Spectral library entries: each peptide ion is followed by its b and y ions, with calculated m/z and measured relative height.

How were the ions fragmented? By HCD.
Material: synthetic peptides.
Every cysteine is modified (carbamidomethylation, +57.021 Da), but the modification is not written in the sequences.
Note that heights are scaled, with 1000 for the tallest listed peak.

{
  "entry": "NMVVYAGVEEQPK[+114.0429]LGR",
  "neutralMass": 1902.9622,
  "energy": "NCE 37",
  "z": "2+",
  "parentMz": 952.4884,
  "mzs": [175.119, 232.140, 246.091, 345.159, 345.224, 444.228, 587.362, 607.291, 684.415, 812.474, 941.516, 1070.559, 1169.627, 1226.649, 1297.686, 1460.749, 1559.818, 1658.886],
  "intensities": [80, 100, 880, 1000, 70, 120, 30, 20, 460, 270, 280, 380, 120, 800, 540, 590, 270, 50],
  "ion": ["y1", "y2", "b2", "b3", "y3", "b4", "y4", "b5", "y5", "y6", "y7", "y8", "y9", "y10", "y11", "y12", "y13", "y14"]
}

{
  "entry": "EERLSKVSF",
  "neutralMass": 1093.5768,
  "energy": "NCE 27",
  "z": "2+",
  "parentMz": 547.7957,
  "mzs": [166.086, 253.118, 352.187, 372.206, 415.194, 418.753, 421.740, 465.256, 480.282, 483.274, 528.278, 567.314, 615.310, 680.398, 743.405, 836.499, 842.473, 929.505],
  "intensities": [240, 1000, 70, 60, 50, 80, 490, 600, 30, 440, 50, 20, 100, 30, 550, 20, 840, 40],
  "ion": ["y1", "y2", "y3", "b6(2+)", "b3", "y7(2+)", "b7(2+)", "b8(2+)", "y4", "y8(2+)", "b4", "y5", "b5", "y6", "b6", "y7", "b7", "b8"]
}

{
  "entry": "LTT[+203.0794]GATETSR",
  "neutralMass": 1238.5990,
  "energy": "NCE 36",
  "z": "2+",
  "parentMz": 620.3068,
  "mzs": [175.119, 215.139, 262.151, 363.199, 492.241, 593.289, 664.326, 721.348, 1025.475],
  "intensities": [380, 530, 140, 670, 390, 810, 490, 810, 1000],
  "ion": ["y1", "b2", "y2", "y3", "y4", "y5", "y6", "y7", "y8"]
}

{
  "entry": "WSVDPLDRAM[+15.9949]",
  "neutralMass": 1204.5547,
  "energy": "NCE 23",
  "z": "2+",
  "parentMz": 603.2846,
  "mzs": [166.053, 274.119, 359.681, 373.187, 393.191, 466.729, 488.214, 508.218, 621.302, 718.355, 833.382, 932.451, 1019.483, 1040.516],
  "intensities": [71, 322, 143, 36, 71, 71, 428, 71, 36, 1000, 571, 428, 214, 36],
  "ion": ["y1", "b2", "y6(2+)", "b3", "y3", "y8(2+)", "b4", "y4", "y5", "y6", "y7", "y8", "y9", "b9"]
}

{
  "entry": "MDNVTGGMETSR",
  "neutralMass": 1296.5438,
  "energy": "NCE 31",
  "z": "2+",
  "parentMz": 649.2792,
  "mzs": [175.119, 247.075, 262.151, 361.118, 363.199, 460.186, 492.241, 561.234, 623.282, 680.303, 737.325, 838.372, 937.441, 1051.484, 1166.511],
  "intensities": [30, 170, 20, 360, 80, 50, 50, 20, 30, 110, 490, 1000, 120, 90, 60],
  "ion": ["y1", "b2", "y2", "b3", "y3", "b4", "y4", "b5", "y5", "y6", "y7", "y8", "y9", "y10", "y11"]
}

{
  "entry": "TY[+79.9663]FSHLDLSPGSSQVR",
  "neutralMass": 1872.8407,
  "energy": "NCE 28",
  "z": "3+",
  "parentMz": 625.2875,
  "mzs": [175.119, 345.085, 358.626, 365.696, 409.212, 415.168, 472.681, 489.278, 529.223, 572.739, 576.310, 633.331, 716.244, 730.384, 765.389, 817.416, 829.328, 930.500, 944.355, 1045.527, 1057.439, 1144.471],
  "intensities": [50, 140, 50, 960, 110, 20, 460, 60, 90, 150, 160, 380, 90, 1000, 20, 210, 70, 50, 310, 30, 110, 90],
  "ion": ["y1", "b2", "b5(2+)", "y7(2+)", "y8(2+)", "b6(2+)", "b7(2+)", "y4", "b8(2+)", "b9(2+)", "y5", "y6", "b5", "y7", "y14(2+)", "y8", "b6", "y9", "b7", "y10", "b8", "b9"]
}

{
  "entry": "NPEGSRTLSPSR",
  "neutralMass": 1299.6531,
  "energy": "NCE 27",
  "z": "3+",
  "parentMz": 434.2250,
  "mzs": [175.119, 180.106, 212.103, 223.622, 262.151, 341.146, 359.204, 408.738, 428.220, 446.236, 452.254, 480.765, 545.286, 559.320, 593.812, 660.367],
  "intensities": [51, 119, 85, 68, 34, 51, 441, 34, 119, 373, 68, 966, 1000, 34, 424, 34],
  "ion": ["y1", "y3(2+)", "b2", "y4(2+)", "y2", "b3", "y3", "y7(2+)", "b8(2+)", "y4", "y8(2+)", "y9(2+)", "y10(2+)", "y5", "y11(2+)", "y6"]
}

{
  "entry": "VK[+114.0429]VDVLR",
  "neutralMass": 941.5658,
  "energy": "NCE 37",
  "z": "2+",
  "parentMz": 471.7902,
  "mzs": [175.119, 288.203, 342.214, 387.271, 422.256, 502.298, 556.309, 601.367, 843.505],
  "intensities": [370, 90, 50, 440, 60, 430, 20, 1000, 300],
  "ion": ["y1", "y2", "b2", "y3", "y6(2+)", "y4", "b4", "y5", "y6"]
}

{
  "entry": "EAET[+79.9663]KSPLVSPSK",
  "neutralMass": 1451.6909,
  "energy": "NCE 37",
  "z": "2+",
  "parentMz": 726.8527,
  "mzs": [147.113, 201.087, 234.145, 331.198, 418.230, 517.298, 610.284, 630.382, 814.467, 942.562],
  "intensities": [280, 130, 390, 1000, 790, 130, 230, 40, 420, 120],
  "ion": ["y1", "b2", "y2", "y3", "y4", "y5", "b11(2+)", "y6", "y8", "y9"]
}

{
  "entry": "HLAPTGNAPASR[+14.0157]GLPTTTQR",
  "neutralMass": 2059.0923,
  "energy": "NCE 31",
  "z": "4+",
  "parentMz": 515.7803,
  "mzs": [175.119, 251.150, 322.187, 346.180, 352.190, 381.698, 404.225, 430.225, 433.577, 505.273, 520.288, 565.817, 577.309, 601.336, 606.321, 649.862, 679.370, 685.381, 691.352, 703.373, 742.402, 762.389, 770.913],
  "intensities": [20, 50, 70, 20, 50, 50, 20, 10, 110, 40, 40, 30, 80, 120, 30, 1000, 20, 90, 180, 50, 20, 40, 20],
  "ion": ["y1", "b2", "b3", "b7(2+)", "y6(2+)", "b8(2+)", "y3", "b9(2+)", "y12(3+)", "y4", "b5", "y10(2+)", "b6", "y11(2+)", "y5", "y12(2+)", "b14(2+)", "y13(2+)", "b7", "y6", "y14(2+)", "b8", "y15(2+)"]
}

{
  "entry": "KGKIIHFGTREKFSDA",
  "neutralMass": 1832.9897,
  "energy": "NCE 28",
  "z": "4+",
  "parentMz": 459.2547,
  "mzs": [186.124, 205.082, 339.227, 432.211, 505.749, 543.979, 550.298, 569.306, 579.283, 582.321, 647.812, 704.354, 760.896],
  "intensities": [150, 200, 150, 350, 150, 200, 100, 1000, 700, 350, 400, 200, 200],
  "ion": ["b2", "y2", "b6(2+)", "y11(3+)", "y9(2+)", "b14(3+)", "y14(3+)", "y15(3+)", "y10(2+)", "b15(3+)", "y11(2+)", "y12(2+)", "y13(2+)"]
}